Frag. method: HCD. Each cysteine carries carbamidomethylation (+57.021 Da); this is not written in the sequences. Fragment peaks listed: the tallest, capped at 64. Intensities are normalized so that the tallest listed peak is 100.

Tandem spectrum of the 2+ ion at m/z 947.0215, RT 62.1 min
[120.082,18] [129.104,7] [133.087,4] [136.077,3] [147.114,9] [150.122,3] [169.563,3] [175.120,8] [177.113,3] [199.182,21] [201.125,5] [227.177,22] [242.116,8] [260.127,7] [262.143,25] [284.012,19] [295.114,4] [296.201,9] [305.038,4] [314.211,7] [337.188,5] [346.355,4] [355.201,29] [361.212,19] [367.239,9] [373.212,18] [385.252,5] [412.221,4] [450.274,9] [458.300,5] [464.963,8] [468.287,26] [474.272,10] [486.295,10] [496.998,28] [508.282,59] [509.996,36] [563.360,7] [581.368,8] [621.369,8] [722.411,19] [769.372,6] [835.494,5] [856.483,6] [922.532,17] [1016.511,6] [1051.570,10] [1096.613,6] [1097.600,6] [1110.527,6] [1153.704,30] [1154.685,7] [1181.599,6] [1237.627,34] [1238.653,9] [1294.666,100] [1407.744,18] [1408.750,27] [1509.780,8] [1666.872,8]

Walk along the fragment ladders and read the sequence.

Precursor: m/z 947.0215; charge: 2+; neutral mass: 1892.028 Da.

From a start of water plus a proton (19.018), the y ions read from the C-terminal end:
y1 147.114: +128.096 = K
y2 262.143: +115.029 = D
y3 361.212: +99.069 = V
y4 508.282: +147.070 = F
y5 621.369: +113.087 = L/I
y6 722.411: +101.042 = T
y7 835.494: +113.083 = L/I
y8 922.532: +87.038 = S
y9 1051.570: +129.038 = E
y11 1237.627: +186.057 = a mass that would fit A + D, or E + G
y12 1294.666: +57.039 = G
y13 1407.744: +113.078 = L/I
y 1666.872: +259.128 = a mass that would fit K + M
Mass difference, last y ion to MH+: 226.16 = maybe L/I + L/I

Stepping through the b ions from the N-terminus, beginning from a proton (1.007):
b2 227.177: +226.170 = maybe L/I + L/I
b3 314.211: +87.034 = S
b4 385.252: +71.041 = A
b5 486.295: +101.043 = T

These steps get as far as <226.170>SATLG<186.057>ESLTLFVDK, leaving the gaps open. L = Leu or Ile.

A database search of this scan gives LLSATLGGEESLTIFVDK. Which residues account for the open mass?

226.170: LL, 226.168 by calculation
186.057: GE, 186.064 by calculation
The whole peptide comes to 1892.014 Da, against 1892.028 measured.

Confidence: confident, 99%
Labelled peaks:
- y1, 147.114
- y2, 262.143
- y3, 361.212
- y4, 508.282
- y5, 621.369
- y6, 722.411
- y7, 835.494
- y8, 922.532
- y9, 1051.570
- y11, 1237.627
- y12, 1294.666
- y13, 1407.744
- y16, 1666.872
- b2, 227.177
- b3, 314.211
- b4, 385.252
- b5, 486.295
- y1-H2O, 129.104
- b3-H2O, 296.201
- b4-H2O, 367.239
- b5-H2O, 468.287
- b6-H2O, 581.368
- a2, 199.182
- a5, 458.300
- internal LS, 201.125
- internal SAT-H2O, 242.116
- internal SAT, 260.127
- internal LSAT, 373.212
- immonium F, 120.082
- y13 13C, 1408.750